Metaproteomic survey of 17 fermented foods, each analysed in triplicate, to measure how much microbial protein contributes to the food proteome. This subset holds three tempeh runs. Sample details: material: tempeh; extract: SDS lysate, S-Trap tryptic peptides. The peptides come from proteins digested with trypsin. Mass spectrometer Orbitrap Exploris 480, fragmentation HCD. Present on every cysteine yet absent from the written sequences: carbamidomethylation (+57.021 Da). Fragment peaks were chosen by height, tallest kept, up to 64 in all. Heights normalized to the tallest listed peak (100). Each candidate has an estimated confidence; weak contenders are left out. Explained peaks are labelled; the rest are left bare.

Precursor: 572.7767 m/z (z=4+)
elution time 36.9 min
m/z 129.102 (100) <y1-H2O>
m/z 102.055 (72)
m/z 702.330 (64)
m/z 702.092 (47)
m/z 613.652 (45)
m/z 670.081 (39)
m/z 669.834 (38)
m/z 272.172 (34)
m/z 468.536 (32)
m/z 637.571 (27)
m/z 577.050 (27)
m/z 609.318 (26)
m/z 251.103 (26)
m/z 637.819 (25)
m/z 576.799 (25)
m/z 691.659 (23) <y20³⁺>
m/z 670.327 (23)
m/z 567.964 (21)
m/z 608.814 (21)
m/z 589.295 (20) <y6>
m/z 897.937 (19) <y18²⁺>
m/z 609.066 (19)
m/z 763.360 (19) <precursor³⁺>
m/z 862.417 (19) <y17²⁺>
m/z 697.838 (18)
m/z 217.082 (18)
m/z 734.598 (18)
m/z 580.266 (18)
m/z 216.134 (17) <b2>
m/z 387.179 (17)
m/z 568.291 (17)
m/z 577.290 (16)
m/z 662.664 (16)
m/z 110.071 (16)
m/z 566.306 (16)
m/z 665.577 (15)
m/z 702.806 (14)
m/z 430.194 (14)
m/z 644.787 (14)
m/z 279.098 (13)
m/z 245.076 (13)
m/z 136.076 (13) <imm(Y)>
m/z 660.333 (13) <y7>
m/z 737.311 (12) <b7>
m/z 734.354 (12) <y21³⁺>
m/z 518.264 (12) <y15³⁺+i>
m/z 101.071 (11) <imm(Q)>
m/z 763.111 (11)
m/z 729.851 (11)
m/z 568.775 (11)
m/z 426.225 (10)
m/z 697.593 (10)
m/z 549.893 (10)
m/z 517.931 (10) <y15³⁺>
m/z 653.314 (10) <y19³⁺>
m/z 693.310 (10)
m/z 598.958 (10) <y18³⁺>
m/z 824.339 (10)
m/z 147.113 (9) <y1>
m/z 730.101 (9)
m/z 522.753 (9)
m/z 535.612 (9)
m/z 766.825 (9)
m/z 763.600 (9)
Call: SKDYAGDAAQKSKDYAGDAAQK - high
Modifications: none; Theoretical neutral mass: 2287.0717 Da; Explained intensity: 25%; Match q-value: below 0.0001; Neutral mass: 2287.078 Da; Order not shown by the fragments: G6-D7, A8-Y15, G17-Q21